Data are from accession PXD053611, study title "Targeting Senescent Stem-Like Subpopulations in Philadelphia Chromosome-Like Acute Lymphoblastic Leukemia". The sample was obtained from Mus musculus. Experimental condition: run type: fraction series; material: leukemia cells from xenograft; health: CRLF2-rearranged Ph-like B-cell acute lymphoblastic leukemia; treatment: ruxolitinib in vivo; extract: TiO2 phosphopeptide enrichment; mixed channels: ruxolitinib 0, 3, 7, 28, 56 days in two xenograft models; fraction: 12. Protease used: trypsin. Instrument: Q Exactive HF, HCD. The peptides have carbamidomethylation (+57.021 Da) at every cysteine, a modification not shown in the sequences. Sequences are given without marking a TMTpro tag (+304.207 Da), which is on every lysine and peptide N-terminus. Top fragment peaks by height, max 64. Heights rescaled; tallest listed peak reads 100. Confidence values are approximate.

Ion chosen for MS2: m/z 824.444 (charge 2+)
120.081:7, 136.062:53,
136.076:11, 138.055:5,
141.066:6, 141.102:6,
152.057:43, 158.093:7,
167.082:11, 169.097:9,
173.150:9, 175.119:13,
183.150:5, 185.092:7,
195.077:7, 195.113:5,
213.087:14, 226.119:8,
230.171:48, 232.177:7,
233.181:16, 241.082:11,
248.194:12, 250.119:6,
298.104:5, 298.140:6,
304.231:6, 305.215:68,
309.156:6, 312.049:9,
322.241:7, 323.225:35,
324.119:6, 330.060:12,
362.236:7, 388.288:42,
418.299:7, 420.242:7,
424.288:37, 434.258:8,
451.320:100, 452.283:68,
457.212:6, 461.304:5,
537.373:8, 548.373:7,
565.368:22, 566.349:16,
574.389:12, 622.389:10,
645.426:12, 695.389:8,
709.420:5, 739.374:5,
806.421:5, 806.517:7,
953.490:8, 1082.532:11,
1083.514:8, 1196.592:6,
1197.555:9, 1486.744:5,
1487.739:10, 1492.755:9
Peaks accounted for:
y1: 451.320
y2: 566.349
y3: 695.389
y7: 1083.514
y8: 1196.592
b1: 452.283
b2: 565.368
b3: 622.389
b4: 709.420
b6: 953.490
b7: 1082.532
b8: 1197.555
y4-H2O: 806.421
a1: 424.288
a2: 537.373
imm(F): 120.081
tag ion: 305.215
First choice: FLGSDEEDK
P(correct): 0.99
Mods: only the fixed ones
Elemental formula: C60[13C]14H116N12[15N]4O25
Theoretical neutral mass: 1646.8649 Da
Matched intensity: 41%
Bonds covered: 7 of 8
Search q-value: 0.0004
Precursor neutral mass: 1646.873 Da
Order not shown by the fragments: D5-E6